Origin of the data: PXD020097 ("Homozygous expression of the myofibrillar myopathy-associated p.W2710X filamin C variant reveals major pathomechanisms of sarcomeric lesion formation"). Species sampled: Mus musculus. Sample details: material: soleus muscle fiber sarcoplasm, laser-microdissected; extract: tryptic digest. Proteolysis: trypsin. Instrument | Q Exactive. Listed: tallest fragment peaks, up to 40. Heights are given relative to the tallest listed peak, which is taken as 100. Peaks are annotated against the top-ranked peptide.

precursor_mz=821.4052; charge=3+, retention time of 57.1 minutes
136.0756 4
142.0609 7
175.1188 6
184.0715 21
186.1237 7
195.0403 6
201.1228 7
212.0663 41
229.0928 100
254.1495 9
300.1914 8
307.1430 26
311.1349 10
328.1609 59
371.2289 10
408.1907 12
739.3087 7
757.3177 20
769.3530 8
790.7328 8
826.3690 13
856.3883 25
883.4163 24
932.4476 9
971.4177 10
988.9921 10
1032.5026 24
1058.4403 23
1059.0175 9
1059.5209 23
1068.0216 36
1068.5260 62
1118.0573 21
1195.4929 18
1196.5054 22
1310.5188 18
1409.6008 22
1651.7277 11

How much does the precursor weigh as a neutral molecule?
Result 2461.194 Da; calc: (m/z − 1.00728) × 3.

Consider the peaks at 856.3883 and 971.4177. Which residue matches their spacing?
The step is 115.0294; aspartate (D) has residue mass 115.0269 and matches it.

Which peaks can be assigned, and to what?
307.1430 [y2+], 408.1907 [y3+], 757.3177 [y6+], 856.3883 [y7+], 971.4177 [y8+], 1058.4403 [y9+], 1195.4929 [y10+], 1310.5188 [y11+], 1409.6008 [y12+], 769.3530 [y13++], 1651.7277 [y14+], 826.3690 [y14++], 932.4476 [y16++], 988.9921 [y17++], 1032.5026 [y18++], 1068.0216 [y19++], 229.0928 [b2+], 328.1609 [b3+], 739.3087 [y6-H2O+], 1059.0175 [y19-H2O++], 1059.5209 [y19-NH3++], 212.0663 [b2-NH3+], 311.1349 [b3-NH3+], 201.1228 [internal-SL], 300.1914 [internal-SLV], 371.2289 [internal-VASL], 136.0756 [imm Y], 1068.5260 [y19++ isotope], 1196.5054 [y10+ isotope]

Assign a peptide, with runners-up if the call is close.
NNVASLVINKVDHSDVGEYTC(cam)K
Reliability: high, 99%

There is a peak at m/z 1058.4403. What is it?
The ion y9+ gives the peak at m/z 1058.4403; it corresponds to the last 9 residues (SDVGEYTCK), charge 1+.

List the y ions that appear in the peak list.
y2, y3, y6, y7, y8, y9, y10, y11, y12, y13, y14, y16, y17, y18 and y19.

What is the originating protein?
Titin (Ttn, A2ASS6), residues 7960 to 7981.

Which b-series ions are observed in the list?
b2 and b3.